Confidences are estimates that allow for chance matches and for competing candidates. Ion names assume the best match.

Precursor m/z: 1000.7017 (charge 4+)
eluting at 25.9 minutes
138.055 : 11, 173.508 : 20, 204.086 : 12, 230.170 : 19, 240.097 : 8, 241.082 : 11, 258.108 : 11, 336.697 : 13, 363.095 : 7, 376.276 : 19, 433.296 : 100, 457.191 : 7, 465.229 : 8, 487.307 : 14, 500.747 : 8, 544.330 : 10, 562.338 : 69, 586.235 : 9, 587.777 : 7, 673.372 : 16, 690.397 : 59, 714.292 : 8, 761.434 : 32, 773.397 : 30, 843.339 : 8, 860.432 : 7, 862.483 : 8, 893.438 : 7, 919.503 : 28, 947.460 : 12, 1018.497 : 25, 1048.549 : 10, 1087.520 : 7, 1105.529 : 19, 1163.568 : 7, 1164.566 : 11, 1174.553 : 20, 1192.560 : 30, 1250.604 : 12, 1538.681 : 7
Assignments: 230.17 -> cleaved tag | 240.10 -> int EQ-H2O | 258.11 -> int EQ | 336.70 -> y(4)-H2O^2 | 363.10 -> int C[Carbamidomethyl]SD | 376.28 -> y(1) | 433.30 -> y(2) | 457.19 -> int PTEE | 465.23 -> b(8)-H2O^2 | 487.31 -> b(2) | 500.75 -> b(9)-H2O^2 | 544.33 -> b(3) | 562.34 -> y(3) | 586.24 -> int PTEEE | 587.78 -> b(11)-H2O^2 | 673.37 -> y(4)-NH3 | 690.40 -> y(4) | 714.29 -> int PTEEEQ | 761.43 -> y(5) | 773.40 -> b(6) | 860.43 -> b(7) | 862.48 -> y(6) | 919.50 -> y(7) | 947.46 -> b(8) | 1018.50 -> b(9) | 1048.55 -> y(8) | 1087.52 -> b(10)-H2O | 1105.53 -> b(10) | 1163.57 -> y(9) | 1164.57 -> a(11) | 1174.55 -> b(11)-H2O | 1192.56 -> b(11) | 1250.60 -> y(10) | 1538.68 -> y(13)
Possible identities:
* K[TMT6plex]EGGGDSSASSPTEEEQEQGEIGAC[Carbamidomethyl]SDEGTAQEGK[TMT6plex]: 0.99
Calculated monoisotopic mass: 3998.7813 Da; Mass error: -0.9 ppm; Matched intensity: 91%; Bonds covered: 19 of 34; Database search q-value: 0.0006; Organism: Homo sapiens; Observed mass: 3998.778 Da

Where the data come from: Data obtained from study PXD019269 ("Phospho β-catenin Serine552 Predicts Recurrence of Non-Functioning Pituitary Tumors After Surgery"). Biological source: Homo sapiens. Sample conditions: material: pituitary tumour tissue; clinical group: non-functioning pituitary tumour; extract: TiO2 phosphopeptide enrichment; tmt channels: non-invasive/non-recurrent (126), invasive (127, 129), recurrent (130); fraction: bRPLC fraction 12. Proteins were cut into peptides with trypsin. Mass spectrometer LTQ Orbitrap, fragmentation HCD.